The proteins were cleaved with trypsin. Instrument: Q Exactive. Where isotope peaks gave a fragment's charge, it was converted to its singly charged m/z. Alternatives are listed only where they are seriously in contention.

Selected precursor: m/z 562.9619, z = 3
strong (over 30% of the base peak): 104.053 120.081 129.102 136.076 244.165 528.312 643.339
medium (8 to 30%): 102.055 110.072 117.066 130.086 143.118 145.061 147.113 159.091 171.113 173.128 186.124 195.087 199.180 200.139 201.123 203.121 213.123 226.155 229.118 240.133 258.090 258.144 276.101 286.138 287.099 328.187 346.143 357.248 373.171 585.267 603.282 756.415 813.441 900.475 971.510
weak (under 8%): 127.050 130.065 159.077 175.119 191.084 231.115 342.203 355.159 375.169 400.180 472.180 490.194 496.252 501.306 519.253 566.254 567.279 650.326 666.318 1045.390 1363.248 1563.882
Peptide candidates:
- GSMVDLIASGLDGNLPK	99%
Modified residues: none | Chemical formula: C72H123N19O25S | Cleavages seen: 14 of 16 | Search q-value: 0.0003 | Stretches of unproven order: G1-S2, G13-N14
Identified fragments:
  147.113 y1
  244.165 y2
  357.248 y3
  528.312 y5
  643.339 y6
  756.415 y7
  813.441 y8
  900.475 y9
  971.510 y10
  145.061 b2
  276.101 b3
  375.169 b4
  490.194 b5
  603.282 b6
  129.102 y1-H2O
  130.086 y1-NH3
  226.155 y2-H2O
  127.050 b2-H2O
  258.090 b3-H2O
  472.180 b5-H2O
  585.267 b6-H2O
  117.066 a2
  143.118 int GL-CO
  159.077 int AS
  171.113 int GL
  201.123 int DL-CO
  203.121 int MV-CO
  229.118 int DL
  231.115 int MV
  240.133 int SGL-H2O
  258.144 int SGL
  286.138 int GLD
  287.099 int DGN
  328.187 int VDL
  342.203 int DLI
  346.143 int MVD
  373.171 int SGLD
  400.180 int LDGN
  104.053 immonium M